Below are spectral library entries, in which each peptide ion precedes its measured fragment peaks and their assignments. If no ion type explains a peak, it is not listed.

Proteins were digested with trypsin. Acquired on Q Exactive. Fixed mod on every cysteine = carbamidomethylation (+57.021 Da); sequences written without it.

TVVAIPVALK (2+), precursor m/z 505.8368
- '129.103': 47 [y1-H2O]
- '130.087': 26 [y1-NH3]
- '147.113': 58 [y1]
- '201.124': 8 [b2]
- '260.197': 12 [y2]
- '282.181': 8 [b3-H2O]
- '300.194': 14 [b3]
- '331.235': 29 [y3]
- '371.228': 4 [b4]
- '527.356': 100 [y5]
- '640.438': 17 [y6]
- '711.477': 27 [y7]
How sure: confident

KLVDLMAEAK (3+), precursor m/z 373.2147
- '101.107': 7 [a1]
- '102.056': 9 [immonium E]
- '104.053': 91 [immonium M]
- '129.102': 100 [y1-H2O]
- '130.087': 37 [y1-NH3]
- '147.113': 60 [y1]
- '173.092': 23 [int. AE-CO]
- '175.090': 11 [int. MA-CO]
- '183.076': 2 [int. AE-H2O]
- '185.166': 6 [int. LV-CO]
- '200.140': 17 [y2-H2O]
- '201.087': 37 [int. AE]
- '201.124': 11 [y2-NH3]
- '203.085': 11 [int. MA]
- '213.160': 4 [int. LV]
- '214.191': 9 [a2]
- '215.102': 3 [int. VD]
- '218.150': 98 [y2]
- '224.176': 8 [b2-H2O]
- '225.160': 6 [b2-NH3]
- '242.186': 9 [b2]
- '272.124': 6 [int. AEA]
- '313.258': 2 [a3]
- '323.245': 13 [b3-H2O]
- '328.187': 15 [int. LVD]
- '329.183': 42 [y3-H2O]
- '332.128': 11 [int. MAE]
- '341.254': 23 [b3]
- '347.193': 13 [y3]
- '418.231': 78 [y4]
- '428.289': 3 [a4]
- '438.271': 7 [b4-H2O]
- '456.282': 46 [b4]
- '541.372': 15 [a5]
- '549.270': 21 [y5]
- '551.355': 7 [b5-H2O]
- '569.368': 34 [b5]
How sure: confident

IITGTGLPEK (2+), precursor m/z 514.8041
- '102.055': 2 [immonium E]
- '129.102': 9 [y1-H2O]
- '130.086': 4 [y1-NH3]
- '147.113': 13 [y1]
- '159.076': 4 [int. TG]
- '187.145': 3 [int. IT-CO]
- '198.088': 2 [int. GTG-H2O]
- '199.108': 9 [int. PE-CO]
- '199.181': 71 [a2]
- '215.140': 3 [int. IT]
- '216.098': 1 [int. GTG]
- '227.103': 19 [int. PE]
- '227.175': 15 [b2]
- '276.155': 7 [y2]
- '317.146': 5 [int. TGTG]
- '355.197': 8 [y3-H2O]
- '373.208': 100 [y3]
- '486.293': 3 [b5]
- '525.304': 2 [b6-H2O]
- '543.315': 5 [b6]
- '644.360': 3 [y6]
- '701.380': 10 [y7]
- '784.422': 4 [y8-H2O]
- '802.428': 41 [y8]
- '915.506': 2 [y9]
How sure: confident

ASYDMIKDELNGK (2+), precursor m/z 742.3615
- '129.103': 37 [y1-H2O]
- '130.086': 11 [y1-NH3]
- '136.076': 100 [immonium Y]
- '147.113': 16 [y1]
- '159.076': 14 [b2]
- '186.125': 4 [y2-H2O]
- '204.135': 32 [y2]
- '223.108': 22 [int. SY-CO]
- '244.129': 5 [int. KD]
- '247.074': 8 [int. DM]
- '251.104': 6 [int. SY]
- '279.098': 20 [int. YD]
- '301.151': 15 [y3-NH3]
- '304.130': 7 [b3-H2O]
- '318.178': 22 [y3]
- '366.131': 31 [int. SYD]
- '402.211': 5 [y7++]
- '410.137': 5 [int. YDM]
- '437.168': 23 [b4]
- '486.260': 9 [int. IKDE]
- '675.330': 10 [y6]
- '786.398': 9 [y7-NH3]
- '803.425': 44 [y7]
How sure: confident